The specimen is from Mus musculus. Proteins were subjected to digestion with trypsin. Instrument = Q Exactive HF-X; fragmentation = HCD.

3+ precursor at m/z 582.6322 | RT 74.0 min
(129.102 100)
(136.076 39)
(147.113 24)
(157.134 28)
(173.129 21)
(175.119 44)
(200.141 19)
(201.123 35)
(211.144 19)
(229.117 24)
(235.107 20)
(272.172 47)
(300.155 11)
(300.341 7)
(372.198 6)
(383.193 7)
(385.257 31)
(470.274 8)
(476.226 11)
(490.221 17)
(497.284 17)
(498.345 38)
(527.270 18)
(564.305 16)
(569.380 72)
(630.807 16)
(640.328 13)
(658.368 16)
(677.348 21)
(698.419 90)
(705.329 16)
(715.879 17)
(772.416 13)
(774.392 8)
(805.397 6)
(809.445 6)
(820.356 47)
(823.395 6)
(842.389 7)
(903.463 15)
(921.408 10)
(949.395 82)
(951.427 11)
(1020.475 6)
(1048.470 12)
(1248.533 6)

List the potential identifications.
NTRDFADEVEAIIPR [firm]

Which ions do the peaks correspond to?
175.119 y1, 272.172 y2, 385.257 y3, 498.345 y4, 569.380 y5, 698.419 y6, 372.198 b3, 705.329 b6, 820.356 b7, 949.395 b8, 1048.470 b9, 1248.533 b11, 235.107 b4-H2O(2+), 921.408 a8, 1020.475 a9, 201.123 internal EV-CO, 211.144 internal IP, 229.117 internal EV, 300.155 internal VEA